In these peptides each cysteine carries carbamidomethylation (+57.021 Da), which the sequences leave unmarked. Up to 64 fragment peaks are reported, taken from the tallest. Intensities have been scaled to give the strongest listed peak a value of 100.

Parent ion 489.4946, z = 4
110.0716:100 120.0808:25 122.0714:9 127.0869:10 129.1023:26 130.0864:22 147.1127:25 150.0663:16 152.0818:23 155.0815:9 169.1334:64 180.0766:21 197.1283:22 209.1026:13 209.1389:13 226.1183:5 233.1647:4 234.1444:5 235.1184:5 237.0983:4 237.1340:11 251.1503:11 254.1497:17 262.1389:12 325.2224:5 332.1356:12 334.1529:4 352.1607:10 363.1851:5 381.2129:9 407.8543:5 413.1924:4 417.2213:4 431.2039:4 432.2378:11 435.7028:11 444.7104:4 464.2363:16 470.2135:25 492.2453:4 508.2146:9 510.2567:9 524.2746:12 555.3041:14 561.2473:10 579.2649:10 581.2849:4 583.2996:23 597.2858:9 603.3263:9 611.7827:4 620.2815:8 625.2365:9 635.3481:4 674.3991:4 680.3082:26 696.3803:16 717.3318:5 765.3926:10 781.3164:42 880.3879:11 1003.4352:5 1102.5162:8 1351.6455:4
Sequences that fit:
* [Acetyl]-HGPVGLLHVDAHTDTTDK | firm
Formula: C84H131N25O29; Monoisotopic mass: 1953.9545 Da; Intensity explained: 45%; Source protein: Guanidino acid hydrolase, mitochondrial (AGMAT, Q9BSE5); Residues: 176-193; Measured neutral mass: 1953.949 Da
Identified fragments: 110.0716 is imm(H), 129.1023 is y(1)-H2O, 130.0864 is y(1)-NH3, 147.1127 is y(1), 152.0818 is a(1), 180.0766 is b(1), 209.1026 is a(2), 237.0983 is b(2), 254.1497 is GPV internal, 262.1389 is y(2), 334.1529 is b(3), 352.1607 is HVD internal, 363.1851 is y(3), 435.7028 is y(8)-H2O++, 444.7104 is y(8)++, 464.2363 is y(4), 561.2473 is y(5)-H2O, 579.2649 is y(5), 603.3263 is b(6), 620.2815 is y(11)++, 680.3082 is y(6), 1003.4352 is y(9), 1102.5162 is y(10)

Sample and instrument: Organism of origin: Homo sapiens. Proteins were digested with trypsin. Peptides were fragmented with HCD.